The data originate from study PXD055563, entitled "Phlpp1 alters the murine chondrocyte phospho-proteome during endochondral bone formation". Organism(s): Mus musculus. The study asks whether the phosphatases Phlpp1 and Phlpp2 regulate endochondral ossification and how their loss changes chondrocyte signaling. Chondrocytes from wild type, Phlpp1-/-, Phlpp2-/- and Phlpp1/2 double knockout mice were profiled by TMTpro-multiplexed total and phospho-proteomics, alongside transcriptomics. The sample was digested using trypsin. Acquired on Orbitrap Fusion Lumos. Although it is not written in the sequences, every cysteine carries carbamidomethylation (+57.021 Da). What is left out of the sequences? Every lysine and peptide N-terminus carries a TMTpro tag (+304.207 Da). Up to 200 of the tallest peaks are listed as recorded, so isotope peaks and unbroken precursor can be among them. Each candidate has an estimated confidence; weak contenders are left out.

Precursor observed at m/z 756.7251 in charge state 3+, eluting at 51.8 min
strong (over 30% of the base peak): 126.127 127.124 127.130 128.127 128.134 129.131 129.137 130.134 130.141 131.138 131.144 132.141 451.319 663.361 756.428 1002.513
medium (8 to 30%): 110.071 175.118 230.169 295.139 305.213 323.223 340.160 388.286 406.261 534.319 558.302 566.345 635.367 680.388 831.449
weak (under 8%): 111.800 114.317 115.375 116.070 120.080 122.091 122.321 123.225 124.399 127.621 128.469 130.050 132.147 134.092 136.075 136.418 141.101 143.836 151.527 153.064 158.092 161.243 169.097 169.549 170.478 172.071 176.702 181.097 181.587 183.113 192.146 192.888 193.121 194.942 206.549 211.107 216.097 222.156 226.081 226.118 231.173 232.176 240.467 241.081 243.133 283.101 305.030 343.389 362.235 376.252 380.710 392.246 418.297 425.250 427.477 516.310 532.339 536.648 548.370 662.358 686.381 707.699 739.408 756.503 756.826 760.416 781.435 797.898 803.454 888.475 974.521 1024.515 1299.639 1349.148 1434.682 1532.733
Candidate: TQEPAGNLEENTNDK
Match confidence: 99%
Other contenders: n/a
PTMs: only the fixed ones
Formula: C82[13C]14H156N22[15N]4O36
Mass error: +0.4 ppm
Bonds covered: 12 of 14
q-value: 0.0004
Protein's organism: Mus musculus
Residues whose order the peaks leave open: L8-E9, E10-N11
Annotation: 451.319 [y(1) +K], 566.345 [y(2) +D], 680.388 [y(3) +N], 781.435 [y(4) +T], 1024.515 [y(6) +EN], 406.261 [b(1) +T], 534.319 [b(2) +Q], 663.361 [b(3) +E], 760.416 [b(4) +P], 831.449 [b(5) +A], 888.475 [b(6) +G], 1002.513 [b(7) +N], 516.310 [b(2)-H2O], 635.367 [a(3)], 803.454 [a(5)], 974.521 [a(7)], 141.101 [internal PA-CO], 169.097 [internal PA], 172.071 [internal GN], 216.097 [internal NT], 226.118 [internal PAG], 243.133 [internal LE], 340.160 [internal PAGN], 305.213 [cleaved tag], 126.127 [reporter ion], 127.124 [reporter ion], 127.130 [reporter ion], 128.127 [reporter ion], 128.134 [reporter ion], 129.131 [reporter ion], 129.137 [reporter ion], 130.134 [reporter ion], 130.141 [reporter ion], 131.138 [reporter ion], 131.144 [reporter ion], 132.141 [reporter ion], 132.147 [reporter ion]